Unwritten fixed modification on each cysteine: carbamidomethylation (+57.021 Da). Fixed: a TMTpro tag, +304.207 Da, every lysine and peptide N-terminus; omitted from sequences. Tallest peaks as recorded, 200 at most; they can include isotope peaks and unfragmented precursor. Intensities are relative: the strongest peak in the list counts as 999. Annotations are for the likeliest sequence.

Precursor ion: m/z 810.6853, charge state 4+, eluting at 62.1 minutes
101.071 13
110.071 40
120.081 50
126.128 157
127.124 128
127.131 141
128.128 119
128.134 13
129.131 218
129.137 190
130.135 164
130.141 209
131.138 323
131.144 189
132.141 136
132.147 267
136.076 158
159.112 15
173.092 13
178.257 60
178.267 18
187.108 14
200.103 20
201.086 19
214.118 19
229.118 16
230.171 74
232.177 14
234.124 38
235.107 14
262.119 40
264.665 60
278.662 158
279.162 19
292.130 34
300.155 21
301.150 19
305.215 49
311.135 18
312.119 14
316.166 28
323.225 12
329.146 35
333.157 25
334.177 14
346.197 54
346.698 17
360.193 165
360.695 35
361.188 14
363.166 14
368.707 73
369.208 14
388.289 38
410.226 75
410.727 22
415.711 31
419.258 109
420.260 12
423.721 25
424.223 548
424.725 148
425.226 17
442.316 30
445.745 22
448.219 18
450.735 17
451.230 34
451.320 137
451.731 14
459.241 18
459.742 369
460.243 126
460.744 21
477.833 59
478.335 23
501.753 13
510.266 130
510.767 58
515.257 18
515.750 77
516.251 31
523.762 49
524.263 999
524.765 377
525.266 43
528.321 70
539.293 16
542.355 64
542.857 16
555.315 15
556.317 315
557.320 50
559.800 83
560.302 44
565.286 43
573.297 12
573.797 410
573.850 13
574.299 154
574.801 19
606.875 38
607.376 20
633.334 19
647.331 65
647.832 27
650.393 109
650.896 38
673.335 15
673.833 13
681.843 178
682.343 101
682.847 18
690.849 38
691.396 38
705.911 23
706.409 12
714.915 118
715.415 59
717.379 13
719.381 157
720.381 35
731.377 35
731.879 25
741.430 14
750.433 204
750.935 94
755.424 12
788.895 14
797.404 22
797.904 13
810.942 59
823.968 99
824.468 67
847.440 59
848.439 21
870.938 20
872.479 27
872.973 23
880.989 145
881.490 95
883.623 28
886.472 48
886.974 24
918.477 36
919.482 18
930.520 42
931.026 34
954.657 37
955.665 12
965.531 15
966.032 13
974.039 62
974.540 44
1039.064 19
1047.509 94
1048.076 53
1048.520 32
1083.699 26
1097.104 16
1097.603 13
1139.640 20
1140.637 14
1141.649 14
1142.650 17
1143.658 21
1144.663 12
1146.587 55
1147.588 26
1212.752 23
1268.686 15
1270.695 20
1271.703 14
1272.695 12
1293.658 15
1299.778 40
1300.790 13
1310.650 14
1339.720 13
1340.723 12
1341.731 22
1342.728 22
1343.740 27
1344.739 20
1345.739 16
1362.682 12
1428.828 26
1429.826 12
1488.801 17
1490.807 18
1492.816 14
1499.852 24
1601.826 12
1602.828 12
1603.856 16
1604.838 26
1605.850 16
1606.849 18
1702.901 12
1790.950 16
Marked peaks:
m/z 524.263: b6^2
m/z 424.223: b4^2
m/z 573.797: b7^2
m/z 524.765: b6^2+i
m/z 459.742: b5^2
m/z 131.138: reporter ion
m/z 556.317: b2
m/z 132.147: reporter ion
m/z 129.131: reporter ion
m/z 130.141: reporter ion
m/z 750.433: y8^2
m/z 129.137: reporter ion
m/z 131.144: reporter ion
m/z 681.843: b9-H2O^2
m/z 360.193: b3^2
m/z 130.135: reporter ion
m/z 136.076: imm Y
m/z 278.662: b2^2
m/z 126.128: reporter ion
m/z 719.381: b3
m/z 574.299: b7^2+i
m/z 424.725: b4^2+i
m/z 880.989: y10^2
m/z 127.131: reporter ion
m/z 451.320: y1
m/z 132.141: reporter ion
m/z 127.124: reporter ion
m/z 460.243: b5^2+i
m/z 128.128: reporter ion
m/z 714.915: y7^2
m/z 419.258: b1
m/z 650.393: y6^2
m/z 682.343: b9-H2O^2+i
m/z 823.968: y9^2
m/z 881.490: y10^2+i
m/z 750.935: y8^2+i
m/z 515.750: b6-NH3^2
m/z 528.321: a2
m/z 824.468: y9^2+i
m/z 647.331: b8^2
m/z 542.355: y4^2
m/z 974.039: y12^2
m/z 477.833: y3^2
m/z 847.440: b4
m/z 715.415: y7^2+i
m/z 1146.587: b7
m/z 557.320: b2+i
m/z 120.081: imm F
m/z 305.215: intact tag
m/z 974.540: y12^2+i
m/z 565.286: b7-NH3^2
m/z 525.266: b6^2+2i
m/z 930.520: y11^2
m/z 262.119: internal-NF
m/z 1299.778: y6
m/z 110.071: imm H
m/z 606.875: y5^2
m/z 650.896: y6^2+i
m/z 234.124: internal-NF-CO
m/z 690.849: b9^2
m/z 954.657: y3
m/z 918.477: b5
m/z 360.695: b3^2+i
m/z 720.381: b3+i
m/z 731.377: b10-H2O^2
m/z 329.146: internal-QAE
m/z 292.130: internal-YQ
m/z 931.026: y11^2+i
m/z 451.230: b5-NH3^2
m/z 415.711: b4-NH3^2
m/z 516.251: b6-NH3^2+i
m/z 442.316: y2^2
m/z 316.166: internal-VFS-H2O
m/z 883.623: y2
m/z 647.832: b8^2+i
m/z 872.479: y10-NH3^2
m/z 1428.828: y7
m/z 1083.699: y4
m/z 1147.588: b7+i
m/z 731.879: b10-H2O^2+i
m/z 333.157: internal-NFA
m/z 1499.852: y8
m/z 478.335: y3^2+i
m/z 1212.752: y5
m/z 705.911: y7-H2O^2
m/z 872.973: y10-NH3^2+i
m/z 797.404: b11^2
m/z 300.155: internal-AEV
m/z 848.439: b4+i
m/z 460.744: b5^2+2i
m/z 607.376: y5^2+i
m/z 200.103: internal-QA
m/z 870.938: b12^2
m/z 279.162: b2^2+i
m/z 201.086: internal-AE
m/z 301.150: internal-SVN
m/z 214.118: internal-VN
m/z 1039.064: y13-NH3^2
m/z 574.801: b7^2+2i
m/z 682.847: b9-H2O^2+2i
m/z 311.135: internal-QAE-H2O
m/z 448.219: internal-FSVN
m/z 919.482: b5+i
m/z 515.257: b6-H2O^2
m/z 425.226: b4^2+2i
m/z 450.735: b5-H2O^2
m/z 539.293: b2-NH3
m/z 229.118: internal-EV
m/z 542.857: y4^2+i
m/z 1097.104: y14^2
m/z 965.531: y12-NH3^2
m/z 159.112: internal-SV-CO
m/z 1293.658: b8
m/z 334.177: internal-VFS
m/z 361.188: internal-VNF
m/z 788.895: b11-NH3^2
m/z 363.166: internal-YQA
m/z 187.108: internal-SV
m/z 235.107: internal-FS
m/z 451.731: b5-NH3^2+i
m/z 741.430: y8-H2O^2
m/z 966.032: y12-NH3^2+i
m/z 173.092: internal-AE-CO
m/z 101.071: imm Q
m/z 1097.603: y14^2+i
m/z 128.134: reporter ion
m/z 1300.790: y6+i
m/z 797.904: b11^2+i
m/z 955.665: y3+i
m/z 420.260: b1+i
m/z 706.409: y7-H2O^2+i
m/z 1362.682: b9-H2O
m/z 1429.826: y7+i
Possible peptides:
  NHYQAEVFSVNFAESEEAKK | almost certain
Modifications: only the fixed ones
Molecular formula: C127[13C]21H226N30[15N]6O44
Calculated mass: 3238.7080 Da
Error: +1.3 ppm
Intensity explained: 84%
Bonds covered: 19 of 19
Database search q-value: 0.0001
Neutral mass: 3238.712 Da
Residues the ladder does not order: none

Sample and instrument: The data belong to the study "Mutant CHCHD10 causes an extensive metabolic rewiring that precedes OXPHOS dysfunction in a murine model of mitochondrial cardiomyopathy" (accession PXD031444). The sample was taken from Mus musculus. Sample conditions: material: heart. Enzymatic digestion was performed using trypsin. Fragmentation: HCD; instrument: Orbitrap Fusion Lumos.